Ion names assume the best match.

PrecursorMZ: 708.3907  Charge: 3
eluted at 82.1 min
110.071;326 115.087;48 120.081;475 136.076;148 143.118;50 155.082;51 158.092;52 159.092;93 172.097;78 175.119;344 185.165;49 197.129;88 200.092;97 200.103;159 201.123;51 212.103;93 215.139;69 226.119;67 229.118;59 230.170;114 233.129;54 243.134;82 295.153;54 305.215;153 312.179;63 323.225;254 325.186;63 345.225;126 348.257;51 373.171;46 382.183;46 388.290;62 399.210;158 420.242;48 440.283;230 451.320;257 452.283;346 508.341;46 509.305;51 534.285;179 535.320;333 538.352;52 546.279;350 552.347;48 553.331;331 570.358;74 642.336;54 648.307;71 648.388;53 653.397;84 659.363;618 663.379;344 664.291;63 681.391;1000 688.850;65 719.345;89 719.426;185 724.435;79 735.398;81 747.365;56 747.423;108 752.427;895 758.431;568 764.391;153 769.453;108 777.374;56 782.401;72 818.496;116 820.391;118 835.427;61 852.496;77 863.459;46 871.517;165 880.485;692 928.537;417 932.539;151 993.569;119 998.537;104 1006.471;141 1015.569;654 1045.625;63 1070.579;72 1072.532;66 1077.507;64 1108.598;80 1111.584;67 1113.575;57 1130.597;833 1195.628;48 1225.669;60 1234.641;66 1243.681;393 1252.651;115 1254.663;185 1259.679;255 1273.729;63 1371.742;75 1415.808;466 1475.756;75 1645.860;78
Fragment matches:
175.119,y1+
312.179,y2+
399.210,y3+
546.279,y4+
659.363,y5+
758.431,y6+
871.517,y7+
928.537,y8+
1015.569,y9+
1130.597,y10+
1243.681,y11+
1371.742,y12+
452.283,b1+
553.331,b2+
681.391,b3+
752.427,b4+
880.485,b5+
993.569,b6+
1108.598,b7+
1195.628,b8+
1252.651,b9+
158.092,y1-NH3+
295.153,y2-NH3+
382.183,y3-NH3+
642.336,y5-NH3+
998.537,y9-NH3+
1113.575,y10-NH3+
1225.669,y11-H2O+
535.320,b2-H2O+
663.379,b3-H2O+
735.398,b4-NH3+
863.459,b5-NH3+
1234.641,b9-H2O+
653.397,a3+
724.435,a4+
852.496,a5+
200.103,QA internal
201.123,LD-CO internal
229.118,LD internal
373.171,LDSG internal
110.071,imm H
120.081,imm F
305.215,whole tag
ID: (tmtpro)-FTQAQLDSGLVLFSHR, 0.99
Molecular formula: C90[13C]7H152N24[15N]2O27
Calculated mass: 2122.1496 Da
Mass error: +0.3 ppm
Share of listed intensity explained: 65%
Backbone bonds with an ion: 15 of 15
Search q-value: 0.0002
Species: Rattus norvegicus
Stretches of unproven order: none

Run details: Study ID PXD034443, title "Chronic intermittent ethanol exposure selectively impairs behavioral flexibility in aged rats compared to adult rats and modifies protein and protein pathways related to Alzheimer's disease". Sample origin: Rattus norvegicus. Conditions of this sample: material: hippocampus; time: young adult (8 weeks old at start); tmt mix: ethanol gavage and water gavage rats; fraction: 13. Proteins were proteolysed with trypsin. The spectra were recorded on Q Exactive HF.